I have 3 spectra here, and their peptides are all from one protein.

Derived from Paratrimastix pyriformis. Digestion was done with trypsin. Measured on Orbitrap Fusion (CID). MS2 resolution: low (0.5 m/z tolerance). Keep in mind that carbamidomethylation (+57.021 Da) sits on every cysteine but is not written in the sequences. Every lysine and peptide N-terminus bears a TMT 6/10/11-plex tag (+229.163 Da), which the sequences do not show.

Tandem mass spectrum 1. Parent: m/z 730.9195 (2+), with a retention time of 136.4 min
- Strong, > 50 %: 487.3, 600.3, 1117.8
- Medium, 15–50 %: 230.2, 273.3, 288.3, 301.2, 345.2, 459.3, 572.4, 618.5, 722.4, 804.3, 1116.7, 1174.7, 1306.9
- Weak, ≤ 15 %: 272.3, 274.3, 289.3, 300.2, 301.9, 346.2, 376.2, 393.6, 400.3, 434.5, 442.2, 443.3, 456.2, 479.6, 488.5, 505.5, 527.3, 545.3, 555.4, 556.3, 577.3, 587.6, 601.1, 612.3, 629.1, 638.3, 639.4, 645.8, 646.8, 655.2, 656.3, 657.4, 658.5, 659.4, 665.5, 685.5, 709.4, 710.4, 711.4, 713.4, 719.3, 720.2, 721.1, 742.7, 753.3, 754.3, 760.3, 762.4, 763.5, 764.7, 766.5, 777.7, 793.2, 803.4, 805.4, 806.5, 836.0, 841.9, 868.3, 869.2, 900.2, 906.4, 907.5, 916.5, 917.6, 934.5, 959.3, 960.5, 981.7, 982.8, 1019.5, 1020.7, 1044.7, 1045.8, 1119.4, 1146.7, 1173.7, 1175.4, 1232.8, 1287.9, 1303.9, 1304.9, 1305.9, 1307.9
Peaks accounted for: b1 = 345.2, y9 = 1116.7, y2 = 288.3, b8 = 1173.7, b5 = 803.4, b3 = 555.4, b6 = 916.5, y5 = 658.5, b7 = 1044.7, b4-H2O = 638.3, y3-NH3 = 400.3, b3 isotope = 556.3, y4 = 545.3, b2 = 442.2
Peptide call: DPITFLQEIR
How sure: 0.99

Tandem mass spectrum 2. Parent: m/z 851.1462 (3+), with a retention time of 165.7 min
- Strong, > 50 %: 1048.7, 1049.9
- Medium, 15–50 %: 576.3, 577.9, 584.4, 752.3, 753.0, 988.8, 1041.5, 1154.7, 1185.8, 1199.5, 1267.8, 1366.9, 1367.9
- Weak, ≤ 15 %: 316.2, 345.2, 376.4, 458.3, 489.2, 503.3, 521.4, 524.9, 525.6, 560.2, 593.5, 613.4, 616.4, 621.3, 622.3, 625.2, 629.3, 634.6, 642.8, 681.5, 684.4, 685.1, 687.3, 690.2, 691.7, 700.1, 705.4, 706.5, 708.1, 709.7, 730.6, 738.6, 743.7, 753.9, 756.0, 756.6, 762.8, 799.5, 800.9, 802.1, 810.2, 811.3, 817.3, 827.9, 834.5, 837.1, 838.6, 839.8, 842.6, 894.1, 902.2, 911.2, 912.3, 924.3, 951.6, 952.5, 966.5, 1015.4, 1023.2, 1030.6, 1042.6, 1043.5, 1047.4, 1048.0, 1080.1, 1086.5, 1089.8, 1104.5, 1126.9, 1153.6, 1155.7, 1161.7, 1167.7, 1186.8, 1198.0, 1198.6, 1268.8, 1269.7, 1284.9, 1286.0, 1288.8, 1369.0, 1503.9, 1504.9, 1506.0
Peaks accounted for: y7 = 1048.7, b10 = 1366.9, b10 isotope = 1367.9, b11++ = 752.3, b7 = 1041.5, b8++ = 577.9, b15++ = 988.8, y3 = 576.3, b9 = 1267.8, y8 = 1185.8, b8 = 1154.7, a3 or y8++ = 593.5, b7 isotope = 1042.6, b9 isotope = 1268.8, y8 isotope = 1186.8, b9++ = 634.6, y1 = 376.4, y6 = 951.6, b14++ = 924.3, b3 = 621.3, b8 isotope = 1155.7, y7++ = 524.9, y4 = 705.4, y9 = 1284.9, b1 = 345.2, b11 = 1503.9, b11 isotope = 1504.9, y9 isotope = 1286.0, b2 = 458.3, b3 isotope = 622.3, y5-H2O = 834.5
Peptide call: DLYSFGELLVHPVFESLK
How sure: 0.99

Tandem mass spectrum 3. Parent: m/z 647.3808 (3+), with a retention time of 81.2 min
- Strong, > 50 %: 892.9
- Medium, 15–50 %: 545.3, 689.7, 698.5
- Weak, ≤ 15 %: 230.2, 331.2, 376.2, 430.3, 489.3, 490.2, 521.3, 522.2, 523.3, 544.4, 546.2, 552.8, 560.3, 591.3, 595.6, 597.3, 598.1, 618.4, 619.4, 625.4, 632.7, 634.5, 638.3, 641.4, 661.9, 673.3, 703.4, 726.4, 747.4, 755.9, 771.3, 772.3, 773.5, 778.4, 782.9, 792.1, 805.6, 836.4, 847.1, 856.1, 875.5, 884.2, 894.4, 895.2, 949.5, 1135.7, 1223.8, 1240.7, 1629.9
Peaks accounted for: y7++ = 698.5, b3 = 545.3, y7-H2O++ or y7-NH3++ = 689.7, b8++ = 726.4, p-H2O+++ = 641.4, y9++ = 805.6, y2 = 489.3, y8++ = 755.9, b6++ = 597.3, b7++ = 661.9, b9++ = 782.9, y6++ = 634.5, y3 = 618.4, y4 = 747.4, b3 isotope = 546.2, y1 = 376.2, y5++ = 552.8, b1 = 331.2, b2 = 430.3, b5 = 836.4, y2 isotope = 490.2, y3 isotope = 619.4
Peptide call: TVDQYKEELK
How sure: 0.99

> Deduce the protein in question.
26S proteasome non-ATPase regulatory subunit 13 A (PAPYR_327, A0ABQ8UW10).

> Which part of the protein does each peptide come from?
DPITFLQEIR (70-79), DLYSFGELLVHPVFESLK (203-220), TVDQYKEELK (245-254).

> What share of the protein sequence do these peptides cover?
They cover 5% of the protein, 38 of its 835 residues.